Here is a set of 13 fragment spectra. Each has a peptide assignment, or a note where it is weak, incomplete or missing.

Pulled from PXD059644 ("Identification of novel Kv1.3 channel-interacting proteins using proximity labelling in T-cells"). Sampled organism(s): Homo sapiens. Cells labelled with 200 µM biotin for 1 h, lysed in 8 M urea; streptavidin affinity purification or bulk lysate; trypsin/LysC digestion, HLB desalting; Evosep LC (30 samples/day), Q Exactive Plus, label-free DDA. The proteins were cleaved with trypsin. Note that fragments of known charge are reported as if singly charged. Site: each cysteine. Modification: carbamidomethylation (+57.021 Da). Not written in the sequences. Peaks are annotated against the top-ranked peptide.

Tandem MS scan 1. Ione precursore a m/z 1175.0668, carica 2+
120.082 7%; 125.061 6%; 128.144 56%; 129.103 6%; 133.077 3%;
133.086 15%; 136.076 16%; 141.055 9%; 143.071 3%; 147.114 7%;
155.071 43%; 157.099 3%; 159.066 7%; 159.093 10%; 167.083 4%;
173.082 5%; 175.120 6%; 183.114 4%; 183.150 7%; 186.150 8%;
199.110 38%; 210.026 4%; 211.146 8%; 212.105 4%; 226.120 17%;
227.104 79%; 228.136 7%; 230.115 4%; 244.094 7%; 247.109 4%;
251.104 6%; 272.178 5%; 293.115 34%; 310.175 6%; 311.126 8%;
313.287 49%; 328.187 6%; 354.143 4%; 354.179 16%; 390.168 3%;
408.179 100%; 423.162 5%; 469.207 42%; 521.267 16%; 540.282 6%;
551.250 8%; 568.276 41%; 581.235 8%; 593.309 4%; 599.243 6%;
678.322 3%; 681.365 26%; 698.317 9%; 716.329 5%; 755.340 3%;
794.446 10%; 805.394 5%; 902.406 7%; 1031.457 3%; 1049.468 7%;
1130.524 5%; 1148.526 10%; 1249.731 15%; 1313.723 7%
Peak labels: 311.126 is y(2) +EY, 408.179 is y(3) +P, 521.267 is y(4) +L, 716.329 is b(8), 1049.468 is b(11) +GFE, 1148.526 is b(12) +V, 293.115 is y(2)-H2O, 390.168 is y(3)-H2O, 354.143 is b(4)-H2O, 599.243 is b(7)-H2O, 698.317 is b(8)-H2O, 755.340 is b(9)-H2O, 902.406 is b(10)-H2O, 1031.457 is b(11)-H2O, 1130.524 is b(12)-H2O, 228.136 is AVG internal, 328.187 is DVI internal, 354.179 is PQQ internal, 469.207 is PQQD internal, 568.276 is PQQDV internal, 681.365 is PQQDVI internal, 120.082 is immonium F, 136.076 is immonium Y
Rank 1: EGQGSSAVGFEVPQQDVILPEY - probable, 90%

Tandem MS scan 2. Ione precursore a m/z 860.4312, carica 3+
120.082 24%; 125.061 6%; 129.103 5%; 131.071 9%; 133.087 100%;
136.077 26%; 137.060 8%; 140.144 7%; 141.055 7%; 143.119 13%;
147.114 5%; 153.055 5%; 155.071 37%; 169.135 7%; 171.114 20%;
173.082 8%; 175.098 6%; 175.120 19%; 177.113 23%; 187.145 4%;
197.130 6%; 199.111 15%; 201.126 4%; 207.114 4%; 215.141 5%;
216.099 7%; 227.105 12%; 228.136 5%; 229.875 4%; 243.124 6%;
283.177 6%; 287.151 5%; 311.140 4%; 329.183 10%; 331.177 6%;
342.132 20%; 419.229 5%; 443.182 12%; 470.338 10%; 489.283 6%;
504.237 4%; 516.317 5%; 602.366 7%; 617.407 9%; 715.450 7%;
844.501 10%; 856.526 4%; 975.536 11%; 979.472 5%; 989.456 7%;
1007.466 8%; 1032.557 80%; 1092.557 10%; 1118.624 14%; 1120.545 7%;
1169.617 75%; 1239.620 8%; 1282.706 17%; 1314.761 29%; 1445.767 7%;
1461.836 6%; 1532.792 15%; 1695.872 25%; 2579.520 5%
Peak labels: 175.120 is y(1) +R, 489.283 is y(4) +SNL, 602.366 is y(5) +L, 715.450 is y(6) +I, 844.501 is y(7) +E, 975.536 is y(8) +M, 1032.557 is y(9) +G, 1169.617 is y(10) +H, 1282.706 is y(11) +L, 1445.767 is y(12) +Y, 1532.792 is y(13) +S, 1695.872 is y(14) +Y, 1239.620 is y(21) 2+, 199.111 is b(2) +TP, 443.182 is b(4) +ED, 989.456 is b(17) 2+, 171.114 is a(2), 187.145 is TI-CO internal, 197.130 is TI-H2O internal, 201.126 is LS internal, 215.141 is TI internal, 216.099 is NT internal, 227.105 is PE internal, 228.136 is LN internal, 329.183 is LNT internal, 342.132 is PED internal, 136.077 is immonium Y
Rank 1: TPEDLNTIYSYLHGMEILSNLR - secure, 99%

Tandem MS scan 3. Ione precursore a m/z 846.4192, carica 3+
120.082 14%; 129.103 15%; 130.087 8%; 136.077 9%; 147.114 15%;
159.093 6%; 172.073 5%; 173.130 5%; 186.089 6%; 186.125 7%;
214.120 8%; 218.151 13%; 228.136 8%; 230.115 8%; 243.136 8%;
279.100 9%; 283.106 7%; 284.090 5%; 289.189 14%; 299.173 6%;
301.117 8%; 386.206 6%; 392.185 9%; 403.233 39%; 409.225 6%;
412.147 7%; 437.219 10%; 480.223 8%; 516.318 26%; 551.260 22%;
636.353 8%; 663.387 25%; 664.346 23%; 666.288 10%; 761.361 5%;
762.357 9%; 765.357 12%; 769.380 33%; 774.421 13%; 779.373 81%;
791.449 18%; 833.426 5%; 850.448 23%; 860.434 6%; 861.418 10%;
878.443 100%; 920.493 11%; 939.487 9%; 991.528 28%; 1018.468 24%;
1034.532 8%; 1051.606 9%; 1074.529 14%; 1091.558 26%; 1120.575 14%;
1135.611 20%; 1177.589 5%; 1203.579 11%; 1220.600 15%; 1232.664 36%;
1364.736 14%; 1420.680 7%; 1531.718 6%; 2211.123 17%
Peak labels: 769.380 is y(6), 939.487 is y(8) +AV, 1135.611 is y(10) +PV, 1232.664 is y(11) +P, 279.100 is b(2) +YD, 392.185 is b(3) +L, 136.077 is immonium Y, 159.093 is immonium W
Rank 1: YDLIQNSESPASPPVAVPHSWSR - probable, 90%

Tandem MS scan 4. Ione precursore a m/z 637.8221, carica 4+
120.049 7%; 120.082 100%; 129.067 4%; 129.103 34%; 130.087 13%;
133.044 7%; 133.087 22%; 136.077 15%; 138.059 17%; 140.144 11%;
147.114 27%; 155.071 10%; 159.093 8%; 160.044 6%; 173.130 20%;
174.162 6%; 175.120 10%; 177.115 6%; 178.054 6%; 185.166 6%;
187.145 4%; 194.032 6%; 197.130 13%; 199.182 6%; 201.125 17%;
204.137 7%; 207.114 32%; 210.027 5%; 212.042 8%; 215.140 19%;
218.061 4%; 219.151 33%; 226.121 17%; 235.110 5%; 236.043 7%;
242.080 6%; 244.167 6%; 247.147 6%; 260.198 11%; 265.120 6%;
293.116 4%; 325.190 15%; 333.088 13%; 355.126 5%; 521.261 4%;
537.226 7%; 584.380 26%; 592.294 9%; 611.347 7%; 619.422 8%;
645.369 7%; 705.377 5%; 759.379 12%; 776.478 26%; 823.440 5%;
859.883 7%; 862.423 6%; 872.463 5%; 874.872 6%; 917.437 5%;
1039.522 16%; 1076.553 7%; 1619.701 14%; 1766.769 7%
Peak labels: 147.114 is y(1) +K, 260.198 is y(2) +L, 244.167 is y(4) 2+ +QV, 584.380 is y(5) +P, 247.147 is b(2) +VF, 129.103 is y(1)-H2O, 130.087 is y(1)-NH3, 219.151 is a(2), 325.190 is VPQ internal, 333.088 is GCD internal, 120.082 is immonium F, 133.044 is immonium C(cam)
Rank 1: VFGCDLQEHLQHSGQEVPQVLK - uncertain, 60%

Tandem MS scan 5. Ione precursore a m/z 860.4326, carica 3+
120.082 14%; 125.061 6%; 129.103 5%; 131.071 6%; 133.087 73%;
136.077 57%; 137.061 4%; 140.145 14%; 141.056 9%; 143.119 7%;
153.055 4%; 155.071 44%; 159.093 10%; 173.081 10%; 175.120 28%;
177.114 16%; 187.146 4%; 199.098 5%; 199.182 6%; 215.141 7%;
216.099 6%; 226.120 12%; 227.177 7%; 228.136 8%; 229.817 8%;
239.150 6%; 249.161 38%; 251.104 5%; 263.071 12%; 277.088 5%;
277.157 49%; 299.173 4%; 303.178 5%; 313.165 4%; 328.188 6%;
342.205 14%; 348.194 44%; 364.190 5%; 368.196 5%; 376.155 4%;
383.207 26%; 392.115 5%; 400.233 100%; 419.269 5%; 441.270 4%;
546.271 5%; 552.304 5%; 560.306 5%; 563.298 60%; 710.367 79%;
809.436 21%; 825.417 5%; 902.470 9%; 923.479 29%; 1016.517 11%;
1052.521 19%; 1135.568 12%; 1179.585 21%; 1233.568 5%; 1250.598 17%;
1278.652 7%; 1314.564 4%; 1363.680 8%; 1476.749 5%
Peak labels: 175.120 is y(1) +R, 303.178 is y(2) +Q, 400.233 is y(3) +P, 563.298 is y(4) +Y, 710.367 is y(5) +F, 809.436 is y(6) +V, 923.479 is y(7) +N, 1052.521 is y(8) +E, 277.157 is b(2) +LY, 348.194 is b(3) +A, 825.417 is b(7), 383.207 is y(3)-NH3, 546.271 is y(4)-NH3, 1135.568 is y(9)-CH4SO, 1363.680 is y(11)-CH4SO, 1476.749 is y(12)-CH4SO, 249.161 is a(2), 187.146 is LT-CO internal, 199.182 is LL-CO internal, 215.141 is LT internal, 216.099 is QS internal, 226.120 is PQ internal, 227.177 is LL internal, 228.136 is VQ internal, 251.104 is SY internal, 263.071 is DM[Oxidation] internal, 277.088 is M[Oxidation]E internal, 299.173 is AVQ internal, 342.205 is LLD internal, 364.190 is SYL internal, 376.155 is LDM[Oxidation] internal, 392.115 is DM[Oxidation]E internal, 120.082 is immonium F, 136.077 is immonium Y
Rank 1: LYAVQSYLTLLDM[Oxidation]ENVFYPQR - secure, 99%

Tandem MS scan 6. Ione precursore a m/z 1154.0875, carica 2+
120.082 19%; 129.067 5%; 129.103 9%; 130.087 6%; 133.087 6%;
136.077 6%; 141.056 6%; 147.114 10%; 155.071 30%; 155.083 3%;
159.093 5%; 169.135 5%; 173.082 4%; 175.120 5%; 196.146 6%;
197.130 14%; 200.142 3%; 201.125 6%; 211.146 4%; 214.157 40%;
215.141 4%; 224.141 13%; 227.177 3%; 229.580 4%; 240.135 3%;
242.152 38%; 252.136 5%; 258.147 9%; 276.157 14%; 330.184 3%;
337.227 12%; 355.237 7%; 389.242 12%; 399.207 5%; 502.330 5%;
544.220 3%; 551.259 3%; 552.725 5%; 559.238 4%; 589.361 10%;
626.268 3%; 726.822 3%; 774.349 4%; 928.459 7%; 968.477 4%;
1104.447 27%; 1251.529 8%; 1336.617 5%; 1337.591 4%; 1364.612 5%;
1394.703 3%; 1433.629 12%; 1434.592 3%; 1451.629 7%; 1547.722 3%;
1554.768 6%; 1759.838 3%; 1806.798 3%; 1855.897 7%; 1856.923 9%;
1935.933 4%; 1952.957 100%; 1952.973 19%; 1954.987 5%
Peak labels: 147.114 is y(1) +K, 276.157 is y(2) +E, 389.242 is y(3) +L, 502.330 is y(4) +L, 589.361 is y(5) +S, 1554.768 is y(13), 1855.897 is y(16) +PGF, 928.459 is y(16) 2+, 1952.957 is y(17) +P, 242.152 is b(2) +QI, 355.237 is b(3) +I, 129.103 is y(1)-H2O, 130.087 is y(1)-NH3, 258.147 is y(2)-H2O, 1935.933 is y(17)-NH3, 968.477 is y(17)-NH3 2+, 224.141 is b(2)-H2O, 337.227 is b(3)-H2O, 214.157 is a(2), 155.083 is PG internal, 201.125 is LS internal, 211.146 is IP internal, 227.177 is II internal, 252.136 is PPG internal, 399.207 is PPGF internal, 559.238 is PPGFC internal, 120.082 is immonium F
Rank 1: QIIPPGFCTNTNDFLSLLEK - secure, 99%

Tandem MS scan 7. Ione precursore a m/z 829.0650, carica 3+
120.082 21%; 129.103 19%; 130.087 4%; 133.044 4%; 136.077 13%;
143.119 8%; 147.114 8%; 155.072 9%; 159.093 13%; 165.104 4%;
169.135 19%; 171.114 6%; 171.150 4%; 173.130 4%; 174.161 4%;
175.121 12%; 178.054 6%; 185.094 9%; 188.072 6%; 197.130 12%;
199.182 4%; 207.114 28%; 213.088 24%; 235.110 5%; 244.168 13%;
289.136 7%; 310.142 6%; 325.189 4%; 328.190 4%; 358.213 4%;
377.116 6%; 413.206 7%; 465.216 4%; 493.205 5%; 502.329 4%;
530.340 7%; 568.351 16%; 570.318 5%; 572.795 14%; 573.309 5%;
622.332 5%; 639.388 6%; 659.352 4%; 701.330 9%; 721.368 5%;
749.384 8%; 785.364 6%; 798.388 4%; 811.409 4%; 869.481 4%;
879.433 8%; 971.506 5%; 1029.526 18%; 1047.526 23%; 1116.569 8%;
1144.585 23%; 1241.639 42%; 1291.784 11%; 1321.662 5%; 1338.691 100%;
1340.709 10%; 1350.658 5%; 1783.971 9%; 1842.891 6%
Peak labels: 175.121 is y(1) +R, 622.332 is y(5), 879.433 is y(7) +QE, 1047.526 is y(9) +PA, 1144.585 is y(10) +P, 572.795 is y(10) 2+, 1241.639 is y(11) +P, 1338.691 is y(12) +P, 1842.891 is y(16), 235.110 is b(2) +SF, 165.104 is y(3)-H2O 2+, 1029.526 is y(9)-H2O, 1321.662 is y(12)-NH3, 207.114 is a(2), 169.135 is PV-CO internal, 185.094 is PD-CO internal, 197.130 is PV internal, 213.088 is PD internal, 289.136 is CK internal, 310.142 is PDP internal, 377.116 is TDC internal, 413.206 is DPVT internal, 701.330 is PVTDCK internal, 120.082 is immonium F, 133.044 is immonium C(cam)
Rank 1: SFPDPVTDCKPPPPAQEFQTAR - probable, 90%

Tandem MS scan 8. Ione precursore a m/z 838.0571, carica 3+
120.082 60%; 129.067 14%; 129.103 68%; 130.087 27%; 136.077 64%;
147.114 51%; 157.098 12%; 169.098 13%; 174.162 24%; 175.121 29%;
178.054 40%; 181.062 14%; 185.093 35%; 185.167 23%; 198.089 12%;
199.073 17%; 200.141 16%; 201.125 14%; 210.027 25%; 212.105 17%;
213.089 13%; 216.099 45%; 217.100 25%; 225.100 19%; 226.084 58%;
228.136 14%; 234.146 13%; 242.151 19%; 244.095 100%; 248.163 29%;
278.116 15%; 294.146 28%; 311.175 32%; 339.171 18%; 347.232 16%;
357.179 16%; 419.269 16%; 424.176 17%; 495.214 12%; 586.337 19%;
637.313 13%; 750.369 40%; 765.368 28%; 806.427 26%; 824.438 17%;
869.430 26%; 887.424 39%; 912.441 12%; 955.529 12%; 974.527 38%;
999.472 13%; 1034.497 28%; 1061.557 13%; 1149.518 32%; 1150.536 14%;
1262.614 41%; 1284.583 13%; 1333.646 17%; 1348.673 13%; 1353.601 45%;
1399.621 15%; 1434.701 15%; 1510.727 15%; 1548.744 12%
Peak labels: 147.114 is y(1) +K, 248.163 is y(2) +T, 347.232 is y(3) +V, 750.369 is y(7), 887.424 is y(8) +H, 1034.497 is y(9) +F, 1149.518 is y(10) +D, 1262.614 is y(11) +L, 1333.646 is y(12) +A, 1434.701 is y(13) +T, 1548.744 is y(14) +N, 244.095 is b(2) +EN, 357.179 is b(3) +I, 129.103 is y(1)-H2O, 130.087 is y(1)-NH3, 226.084 is b(2)-H2O, 339.171 is b(3)-H2O, 216.099 is a(2), 200.141 is NI-CO internal, 201.125 is VT internal, 225.100 is HS internal, 228.136 is NI internal, 242.151 is IQ internal, 278.116 is NY internal, 120.082 is immonium F, 136.077 is immonium Y
Rank 1: ENIQTTNYNTALDFHSNSDVTK - secure, 99%

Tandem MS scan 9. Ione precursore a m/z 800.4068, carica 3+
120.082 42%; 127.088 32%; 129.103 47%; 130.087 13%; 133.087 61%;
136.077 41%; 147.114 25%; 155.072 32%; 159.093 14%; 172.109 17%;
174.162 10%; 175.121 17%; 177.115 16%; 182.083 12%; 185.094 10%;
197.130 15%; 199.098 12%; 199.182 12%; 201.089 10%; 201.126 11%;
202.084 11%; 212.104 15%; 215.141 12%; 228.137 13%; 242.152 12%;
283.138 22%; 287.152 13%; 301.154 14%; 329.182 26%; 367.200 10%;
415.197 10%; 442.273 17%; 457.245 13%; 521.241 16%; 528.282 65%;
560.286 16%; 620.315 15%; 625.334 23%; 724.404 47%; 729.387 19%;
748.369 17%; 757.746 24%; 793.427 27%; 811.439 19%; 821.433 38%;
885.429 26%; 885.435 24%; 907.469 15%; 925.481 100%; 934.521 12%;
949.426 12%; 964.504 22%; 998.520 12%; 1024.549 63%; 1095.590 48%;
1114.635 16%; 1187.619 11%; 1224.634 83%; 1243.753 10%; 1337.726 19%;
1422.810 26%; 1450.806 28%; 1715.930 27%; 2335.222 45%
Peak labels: 147.114 is y(1) +K, 949.426 is y(8), 415.197 is b(3) +REE, 528.282 is b(4) +I, 625.334 is b(5) +P, 724.404 is b(6) +V, 811.439 is b(7) +S, 925.481 is b(8) +N, 1024.549 is b(9) +V, 1095.590 is b(10) +A, 1224.634 is b(11) +E, 1337.726 is b(12) +L, 1450.806 is b(13) +L, 1715.930 is b(15) +HQ, 129.103 is y(1)-H2O, 130.087 is y(1)-NH3, 521.241 is y(5)-CH4SO, 620.315 is y(6)-CH4SO, 748.369 is y(7)-CH4SO, 885.435 is y(8)-CH4SO, 998.520 is y(9)-CH4SO, 199.098 is b(3)-H2O 2+, 793.427 is b(7)-H2O, 907.469 is b(8)-H2O, 1422.810 is a(13), 197.130 is PV internal, 201.089 is AE internal, 202.084 is SN internal, 228.137 is QV internal, 301.154 is VSN internal
Rank 1: REEIPVSNVAELLHQVSM[Oxidation]GM[Oxidation]K - secure, 99%

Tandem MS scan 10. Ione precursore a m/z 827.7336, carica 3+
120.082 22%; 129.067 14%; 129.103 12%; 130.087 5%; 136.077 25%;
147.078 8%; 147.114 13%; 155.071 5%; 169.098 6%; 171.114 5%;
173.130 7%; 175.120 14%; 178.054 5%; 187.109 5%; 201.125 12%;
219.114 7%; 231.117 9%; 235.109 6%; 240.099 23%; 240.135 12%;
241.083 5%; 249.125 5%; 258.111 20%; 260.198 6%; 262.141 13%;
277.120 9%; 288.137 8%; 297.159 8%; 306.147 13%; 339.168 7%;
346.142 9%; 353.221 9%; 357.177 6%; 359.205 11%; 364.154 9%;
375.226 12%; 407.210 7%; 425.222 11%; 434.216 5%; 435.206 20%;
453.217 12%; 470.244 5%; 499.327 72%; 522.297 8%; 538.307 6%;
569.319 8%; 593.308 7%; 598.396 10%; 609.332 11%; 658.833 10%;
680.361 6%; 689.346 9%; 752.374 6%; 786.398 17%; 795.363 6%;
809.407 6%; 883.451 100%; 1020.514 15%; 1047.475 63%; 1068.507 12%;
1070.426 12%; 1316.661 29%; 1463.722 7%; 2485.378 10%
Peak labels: 175.120 is y(1) +R, 689.346 is y(6), 786.398 is y(7) +P, 883.451 is y(8) +P, 1020.514 is y(9) +H, 1316.661 is y(12) +PAQ, 658.833 is y(12) 2+, 1463.722 is y(13) +F, 258.111 is b(2) +EQ, 357.177 is b(3) +V, 288.137 is y(5)-NH3 2+, 240.099 is b(2)-H2O, 241.083 is b(2)-NH3, 339.168 is b(3)-H2O, 297.159 is PAQ internal, 434.216 is PAQH internal, 120.082 is immonium F
Rank 1: EQVTGTSSEVFPAQHPPPSGICR - probable, 90%

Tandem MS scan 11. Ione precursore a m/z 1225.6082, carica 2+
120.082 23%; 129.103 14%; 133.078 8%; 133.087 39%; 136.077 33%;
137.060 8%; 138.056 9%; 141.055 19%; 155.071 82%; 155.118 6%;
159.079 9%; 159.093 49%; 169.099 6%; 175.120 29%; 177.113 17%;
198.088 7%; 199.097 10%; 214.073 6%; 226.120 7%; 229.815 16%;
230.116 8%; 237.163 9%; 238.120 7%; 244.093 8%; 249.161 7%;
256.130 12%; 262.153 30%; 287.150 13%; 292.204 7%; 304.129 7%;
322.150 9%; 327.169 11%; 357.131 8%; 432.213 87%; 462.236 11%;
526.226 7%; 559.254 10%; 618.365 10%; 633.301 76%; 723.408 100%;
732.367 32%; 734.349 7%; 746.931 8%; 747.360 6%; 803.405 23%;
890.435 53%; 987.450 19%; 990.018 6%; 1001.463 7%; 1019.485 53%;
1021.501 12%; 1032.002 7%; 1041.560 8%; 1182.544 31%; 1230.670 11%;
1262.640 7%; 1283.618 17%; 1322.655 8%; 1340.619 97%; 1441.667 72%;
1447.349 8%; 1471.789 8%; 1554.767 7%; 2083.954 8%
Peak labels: no assignments
Rank 1: no reliable match

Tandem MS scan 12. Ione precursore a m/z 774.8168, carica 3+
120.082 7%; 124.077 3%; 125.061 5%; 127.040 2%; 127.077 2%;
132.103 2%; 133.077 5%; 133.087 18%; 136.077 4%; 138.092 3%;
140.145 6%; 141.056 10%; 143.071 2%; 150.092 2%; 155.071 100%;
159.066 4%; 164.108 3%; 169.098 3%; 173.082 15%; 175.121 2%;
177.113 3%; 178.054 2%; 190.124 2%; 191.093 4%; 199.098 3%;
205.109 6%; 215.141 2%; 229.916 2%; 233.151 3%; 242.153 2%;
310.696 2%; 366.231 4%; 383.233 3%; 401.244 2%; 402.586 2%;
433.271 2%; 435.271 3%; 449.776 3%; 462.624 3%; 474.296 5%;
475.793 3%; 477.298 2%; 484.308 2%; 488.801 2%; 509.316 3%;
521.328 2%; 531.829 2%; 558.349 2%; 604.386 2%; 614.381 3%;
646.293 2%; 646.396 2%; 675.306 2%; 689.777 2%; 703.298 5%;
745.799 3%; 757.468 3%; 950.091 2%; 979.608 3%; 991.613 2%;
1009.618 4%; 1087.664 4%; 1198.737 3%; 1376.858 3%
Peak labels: no assignments
Rank 1: no peptide assigned

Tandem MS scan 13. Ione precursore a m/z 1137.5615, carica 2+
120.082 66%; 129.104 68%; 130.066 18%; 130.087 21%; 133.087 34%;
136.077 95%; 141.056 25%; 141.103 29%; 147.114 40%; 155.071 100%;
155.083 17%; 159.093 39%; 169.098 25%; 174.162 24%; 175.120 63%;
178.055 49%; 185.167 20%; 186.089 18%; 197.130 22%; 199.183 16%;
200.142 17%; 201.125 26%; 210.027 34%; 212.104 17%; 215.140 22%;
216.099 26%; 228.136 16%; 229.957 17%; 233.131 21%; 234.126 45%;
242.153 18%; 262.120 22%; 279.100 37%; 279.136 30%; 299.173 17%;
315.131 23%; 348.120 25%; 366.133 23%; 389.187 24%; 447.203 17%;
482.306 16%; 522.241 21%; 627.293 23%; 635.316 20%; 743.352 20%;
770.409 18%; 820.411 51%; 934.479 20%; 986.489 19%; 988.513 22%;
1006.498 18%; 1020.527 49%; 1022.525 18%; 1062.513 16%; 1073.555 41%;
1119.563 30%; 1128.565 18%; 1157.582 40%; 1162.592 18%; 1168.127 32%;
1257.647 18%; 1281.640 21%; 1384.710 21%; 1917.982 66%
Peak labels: no assignments
Rank 1: unidentified